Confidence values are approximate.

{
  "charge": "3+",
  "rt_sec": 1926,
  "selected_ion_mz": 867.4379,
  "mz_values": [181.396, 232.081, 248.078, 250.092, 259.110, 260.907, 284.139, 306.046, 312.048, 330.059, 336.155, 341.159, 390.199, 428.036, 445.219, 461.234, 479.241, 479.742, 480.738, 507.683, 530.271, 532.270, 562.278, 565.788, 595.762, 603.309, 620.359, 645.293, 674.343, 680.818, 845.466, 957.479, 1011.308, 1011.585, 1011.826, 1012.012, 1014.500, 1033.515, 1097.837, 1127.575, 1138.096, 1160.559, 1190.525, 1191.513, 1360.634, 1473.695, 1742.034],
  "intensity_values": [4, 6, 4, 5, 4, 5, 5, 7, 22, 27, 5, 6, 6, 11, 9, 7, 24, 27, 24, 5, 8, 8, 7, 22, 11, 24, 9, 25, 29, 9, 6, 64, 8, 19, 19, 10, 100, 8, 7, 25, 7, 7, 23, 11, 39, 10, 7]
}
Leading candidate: unknown
Precursor neutral mass: 2599.292 Da

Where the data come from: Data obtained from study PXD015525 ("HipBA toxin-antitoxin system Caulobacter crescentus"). The sample was taken from Caulobacter vibrioides NA1000. Sample conditions: strain: NA1000; material: cells; genotype: wild type; time: exponential phase; medium: PYE; extract: SCX fraction, IMAC phosphopeptide enrichment. Enzyme used for proteolysis: trypsin. Note that the data were acquired on Q Exactive with HCD fragmentation.